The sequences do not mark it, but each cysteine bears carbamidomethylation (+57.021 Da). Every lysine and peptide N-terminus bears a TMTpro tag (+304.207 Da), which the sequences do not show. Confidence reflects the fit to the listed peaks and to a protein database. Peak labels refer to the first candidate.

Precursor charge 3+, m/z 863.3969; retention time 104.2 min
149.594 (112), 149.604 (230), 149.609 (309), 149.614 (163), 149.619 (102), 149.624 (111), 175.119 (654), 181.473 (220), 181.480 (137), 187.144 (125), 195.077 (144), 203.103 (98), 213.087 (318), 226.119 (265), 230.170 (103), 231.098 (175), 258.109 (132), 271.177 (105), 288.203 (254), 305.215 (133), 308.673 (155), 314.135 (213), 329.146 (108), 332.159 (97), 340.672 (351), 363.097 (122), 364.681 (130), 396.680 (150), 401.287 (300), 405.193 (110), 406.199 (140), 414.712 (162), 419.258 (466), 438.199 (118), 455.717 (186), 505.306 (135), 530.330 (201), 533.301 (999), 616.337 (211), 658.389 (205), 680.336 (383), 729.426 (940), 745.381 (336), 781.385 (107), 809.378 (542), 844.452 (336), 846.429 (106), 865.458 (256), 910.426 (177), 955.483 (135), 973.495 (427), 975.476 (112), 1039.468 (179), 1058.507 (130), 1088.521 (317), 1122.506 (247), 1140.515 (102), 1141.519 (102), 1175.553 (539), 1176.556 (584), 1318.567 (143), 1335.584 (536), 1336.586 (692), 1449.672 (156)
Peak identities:
175.119  y1
203.103  ET-CO internal
213.087  ET-H2O internal
231.098  ET internal
258.109  QE internal
271.177  y2-NH3
288.203  y2
305.215  tag ion
329.146  AQE internal
363.097  CSD internal
401.287  y3
419.258  b1
505.306  a2
530.330  y4
533.301  b2
616.337  b3-CH4SO
658.389  y5
680.336  b3
729.426  y6
745.381  b4-CH4SO
781.385  a4
809.378  b4
844.452  y7
846.429  b5-CH4SO
910.426  b5
955.483  y8-H2O
973.495  y8
975.476  b6-CH4SO
1039.468  b6
1088.521  y9
1122.506  b7-H2O
1140.515  b7
1141.519  b7 M+1
1175.553  y10
1176.556  y10 M+1
1318.567  y11-NH3
1335.584  y11
1336.586  y11 M+1
Best hit: NNM(+15.99)ETETLCSDEDAQELLR
Assignment confidence: 99%
Chemical formula: C97[13C]7H171N27[15N]2O43S2; Theoretical neutral mass: 2587.1703 Da; Error: -0.5 ppm; Measured neutral mass: 2587.169 Da

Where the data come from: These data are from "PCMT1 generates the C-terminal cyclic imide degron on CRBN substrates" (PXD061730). Organisms in this study: Homo sapiens and Mus musculus. Proteins were cut into peptides with trypsin. These are HCD spectra acquired on Orbitrap Eclipse.